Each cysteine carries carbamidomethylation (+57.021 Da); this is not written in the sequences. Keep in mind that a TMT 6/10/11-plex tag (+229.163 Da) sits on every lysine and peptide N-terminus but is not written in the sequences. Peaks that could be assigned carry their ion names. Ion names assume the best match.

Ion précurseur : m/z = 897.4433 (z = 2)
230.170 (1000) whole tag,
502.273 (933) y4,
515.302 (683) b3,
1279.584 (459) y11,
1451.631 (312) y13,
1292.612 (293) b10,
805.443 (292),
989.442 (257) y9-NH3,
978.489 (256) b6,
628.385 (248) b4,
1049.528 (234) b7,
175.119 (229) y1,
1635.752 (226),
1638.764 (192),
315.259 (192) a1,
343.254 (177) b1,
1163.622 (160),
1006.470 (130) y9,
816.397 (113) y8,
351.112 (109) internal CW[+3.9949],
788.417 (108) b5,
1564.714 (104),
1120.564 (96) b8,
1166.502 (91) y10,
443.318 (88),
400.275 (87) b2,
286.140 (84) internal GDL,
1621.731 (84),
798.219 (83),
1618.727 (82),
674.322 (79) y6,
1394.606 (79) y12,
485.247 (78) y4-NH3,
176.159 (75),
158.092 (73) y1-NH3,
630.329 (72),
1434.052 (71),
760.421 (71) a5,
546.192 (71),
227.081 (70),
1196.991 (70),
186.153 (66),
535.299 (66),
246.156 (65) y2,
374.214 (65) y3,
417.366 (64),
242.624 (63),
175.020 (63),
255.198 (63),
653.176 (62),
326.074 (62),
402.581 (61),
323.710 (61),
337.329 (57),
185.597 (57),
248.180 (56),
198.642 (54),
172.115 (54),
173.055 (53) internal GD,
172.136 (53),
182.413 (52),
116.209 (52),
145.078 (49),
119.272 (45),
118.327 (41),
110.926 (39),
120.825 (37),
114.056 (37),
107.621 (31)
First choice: IGDLCW[+3.9949]AAGDQQAR (very likely, 90%)
PTMs: oxidation to kynurenine on W6 | Calculated monoisotopic mass: 1792.8729 Da | Intensity explained: 68% | Observed mass: 1792.872 Da | Stretches of unproven order: G9-D10

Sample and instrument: Peptides were produced with trypsin as the protease. The mass spectrometer used for acquisition was Orbitrap Fusion Lumos.